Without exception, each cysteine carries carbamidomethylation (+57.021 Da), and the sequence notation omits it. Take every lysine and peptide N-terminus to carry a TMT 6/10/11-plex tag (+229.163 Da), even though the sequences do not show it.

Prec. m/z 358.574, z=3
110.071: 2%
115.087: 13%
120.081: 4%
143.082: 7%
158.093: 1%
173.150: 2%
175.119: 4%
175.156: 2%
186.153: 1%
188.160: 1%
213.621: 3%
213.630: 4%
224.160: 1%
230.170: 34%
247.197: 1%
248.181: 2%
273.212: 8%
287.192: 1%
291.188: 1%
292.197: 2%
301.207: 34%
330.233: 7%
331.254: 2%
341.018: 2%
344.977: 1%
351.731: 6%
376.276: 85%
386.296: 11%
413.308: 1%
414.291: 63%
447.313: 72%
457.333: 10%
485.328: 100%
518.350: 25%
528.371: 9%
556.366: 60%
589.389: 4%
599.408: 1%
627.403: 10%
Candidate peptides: {"ALAAAAK": "very strong"}
PTMs: only the fixed ones; Formula: C43[13C]8H90N10[15N]2O12; Share of listed intensity explained: 91%; Bonds covered: 6 of 6; Precursor neutral mass: 1072.700 Da; Order not fixed by the main ion series: none
Labelled peaks: 115.087 AA-CO internal; 143.082 AA internal; 224.160 y2++; 230.170 tag ion; 273.212 a1+; 301.207 b1+; 376.276 y1+; 386.296 a2+; 414.291 b2+; 447.313 y2+; 457.333 a3+; 485.328 b3+; 518.350 y3+; 528.371 a4+; 556.366 b4+; 589.389 y4+; 599.408 a5+; 627.403 b5+

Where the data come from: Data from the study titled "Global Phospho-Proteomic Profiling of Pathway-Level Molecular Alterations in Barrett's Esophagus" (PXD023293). Organism: Homo sapiens. Proteolysis was carried out with trypsin. Acquisition instrument: Q Exactive HF-X. Processing: isotope clusters collapsed and converted to charge 1; other peaks left as measured.